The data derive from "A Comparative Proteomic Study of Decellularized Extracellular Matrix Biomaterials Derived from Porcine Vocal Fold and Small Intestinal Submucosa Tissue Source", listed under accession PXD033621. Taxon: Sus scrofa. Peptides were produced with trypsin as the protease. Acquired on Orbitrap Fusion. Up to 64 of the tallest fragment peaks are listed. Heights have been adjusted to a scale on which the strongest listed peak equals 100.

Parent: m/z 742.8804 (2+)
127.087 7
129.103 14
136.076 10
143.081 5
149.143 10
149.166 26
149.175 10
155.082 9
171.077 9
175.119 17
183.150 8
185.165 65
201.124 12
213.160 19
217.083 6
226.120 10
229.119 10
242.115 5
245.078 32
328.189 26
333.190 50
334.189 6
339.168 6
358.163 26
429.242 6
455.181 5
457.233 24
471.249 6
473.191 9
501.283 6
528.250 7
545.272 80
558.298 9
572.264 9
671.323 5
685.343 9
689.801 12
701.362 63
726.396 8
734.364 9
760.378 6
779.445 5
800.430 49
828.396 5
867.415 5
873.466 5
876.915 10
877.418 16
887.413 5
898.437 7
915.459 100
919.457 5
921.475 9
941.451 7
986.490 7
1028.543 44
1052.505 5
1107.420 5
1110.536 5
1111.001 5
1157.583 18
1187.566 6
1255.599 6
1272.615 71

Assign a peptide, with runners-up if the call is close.
VIDELDVK[+27.9949]PDGTR (highly likely, 90%)

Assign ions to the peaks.
m/z 915.46: y(8)
m/z 545.27: y(5)
m/z 1272.62: y(11)
m/z 185.17: a(2)
m/z 701.36: y(6)
m/z 333.19: y(3)
m/z 800.43: y(7)
m/z 1028.54: y(9)
m/z 245.08: DE internal
m/z 358.16: IDE internal
m/z 328.19: b(3)
m/z 457.23: b(4)
m/z 213.16: b(2)
m/z 1157.58: y(10)
m/z 175.12: y(1)
m/z 201.12: ID-CO internal
m/z 229.12: ID internal
m/z 685.34: b(6)
m/z 473.19: DELD internal
m/z 528.25: y(5)-NH3
m/z 898.44: y(8)-NH3
m/z 1255.60: y(11)-NH3
m/z 471.25: IDEL internal
m/z 217.08: DE-CO internal